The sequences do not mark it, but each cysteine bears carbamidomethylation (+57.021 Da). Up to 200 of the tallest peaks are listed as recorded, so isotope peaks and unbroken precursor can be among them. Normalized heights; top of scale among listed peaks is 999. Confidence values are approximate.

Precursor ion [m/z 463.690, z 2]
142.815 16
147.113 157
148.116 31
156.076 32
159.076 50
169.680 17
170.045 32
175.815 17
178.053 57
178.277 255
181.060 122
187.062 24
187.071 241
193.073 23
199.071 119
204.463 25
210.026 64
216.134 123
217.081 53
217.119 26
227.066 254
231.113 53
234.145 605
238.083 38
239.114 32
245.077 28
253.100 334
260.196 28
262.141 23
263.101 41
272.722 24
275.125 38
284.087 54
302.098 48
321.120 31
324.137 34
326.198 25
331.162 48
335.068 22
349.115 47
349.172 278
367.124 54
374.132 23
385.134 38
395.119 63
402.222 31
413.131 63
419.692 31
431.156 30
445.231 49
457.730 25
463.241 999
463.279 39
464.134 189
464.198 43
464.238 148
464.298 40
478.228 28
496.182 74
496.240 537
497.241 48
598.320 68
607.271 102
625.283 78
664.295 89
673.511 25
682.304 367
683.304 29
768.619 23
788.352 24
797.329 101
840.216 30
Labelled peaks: 234.145 y_2, 496.240 y_4, 682.304 y_6, 349.172 y_3, 227.066 b_2-H2O, 187.071 GE internal, 147.113 y_1, 216.134 y_2-H2O, 607.271 y_5-H2O, 797.329 y_7, 664.295 y_6-H2O, 625.283 y_5, 413.131 b_4-H2O, 284.087 b_3-H2O, 217.081 a_2, 159.076 GE-CO internal, 302.098 b_3, 331.162 y_3-H2O, 497.241 y_4 isotope, 263.101 FD internal, 148.116 y_1 isotope, 683.304 y_6 isotope, 245.077 b_2, 478.228 y_4-H2O, 217.119 y_2-NH3
Candidates:
* EDGEFDSK - 0.99
Modifications: none | Elemental formula: C38H55N9O18 | Theoretical neutral mass: 925.3665 Da | Share of listed intensity explained: 49% | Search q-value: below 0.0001 | Protein: BRCA1-associated RING domain protein 1 (BARD1, Q99728) | Organism: Homo sapiens | Observed mass: 925.365 Da | Residues the ladder does not order: none

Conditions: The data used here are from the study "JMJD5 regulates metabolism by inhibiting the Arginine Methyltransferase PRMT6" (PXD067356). Species listed for the study: Homo sapiens and Mus musculus. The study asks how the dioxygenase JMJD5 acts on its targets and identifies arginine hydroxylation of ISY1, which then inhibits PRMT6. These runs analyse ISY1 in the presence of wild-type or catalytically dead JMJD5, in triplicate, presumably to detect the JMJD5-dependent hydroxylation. The sample: genotype: JMJD5 catalytically dead mutant. The peptides result from digestion with trypsin. How were the spectra acquired? On Orbitrap Fusion Lumos, using HCD.